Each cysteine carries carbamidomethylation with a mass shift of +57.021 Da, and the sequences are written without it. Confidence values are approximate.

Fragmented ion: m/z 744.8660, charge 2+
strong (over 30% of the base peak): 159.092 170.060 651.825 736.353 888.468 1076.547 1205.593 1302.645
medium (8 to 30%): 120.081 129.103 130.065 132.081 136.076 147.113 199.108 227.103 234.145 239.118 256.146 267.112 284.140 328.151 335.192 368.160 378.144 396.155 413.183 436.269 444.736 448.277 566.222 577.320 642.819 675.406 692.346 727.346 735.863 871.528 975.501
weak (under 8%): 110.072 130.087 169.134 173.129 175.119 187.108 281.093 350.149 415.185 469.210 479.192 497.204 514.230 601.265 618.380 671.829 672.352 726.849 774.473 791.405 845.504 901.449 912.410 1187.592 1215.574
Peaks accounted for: 147.11 y1 +K; 234.15 y2 +S; 335.19 y3 +T; 448.28 y4 +L; 577.32 y5 +E; 692.35 y6 +D; 888.47 y8 +PV; 444.74 y8++; 975.50 y9 +S; 1076.55 y10 +T; 1205.59 y11 +E; 1302.65 y12 +P; 651.83 y12++; 284.14 b2 +WP; 413.18 b3 +E; 514.23 b4 +T; 601.27 b5 +S; 912.41 b8 +PVD; 129.10 y1-H2O; 130.09 y1-NH3; 642.82 y12-H2O++; 256.15 a2; 735.86 parent-H2O++; 736.35 parent-NH3++; 199.11 internal PE-CO; 227.10 internal PE; 328.15 internal PET; 415.19 internal PETS; 159.09 imm. W
Candidate: WPETSPVDELTSK
Probability: 0.99
Modifications: none
Monoisotopic mass: 1487.7144 Da
Precursor mass error: +2.1 ppm
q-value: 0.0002
From protein: leucine--tRNA ligase (WBGene00272260, A0A2A6CIL5)
Observed mass: 1487.717 Da
Residues the ladder does not order: P6-V7

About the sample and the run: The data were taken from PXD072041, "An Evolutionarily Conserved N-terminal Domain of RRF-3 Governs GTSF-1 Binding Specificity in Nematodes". Species listed for the study: Caenorhabditis briggsae and Pristionchus pacificus. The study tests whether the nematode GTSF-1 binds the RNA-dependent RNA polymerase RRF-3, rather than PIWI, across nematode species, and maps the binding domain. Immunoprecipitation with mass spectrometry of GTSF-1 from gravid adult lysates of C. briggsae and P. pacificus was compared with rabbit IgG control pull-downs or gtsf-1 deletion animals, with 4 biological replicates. Recorded for this sample: material: whole animals (gravid adults); genotype: wild type; treatment: IgG control (rabbit IgG); time: adult; extract: immunoprecipitation. Enzymatic digestion was performed using trypsin. The measurements used Q Exactive Plus as the mass spectrometer and HCD for fragmentation.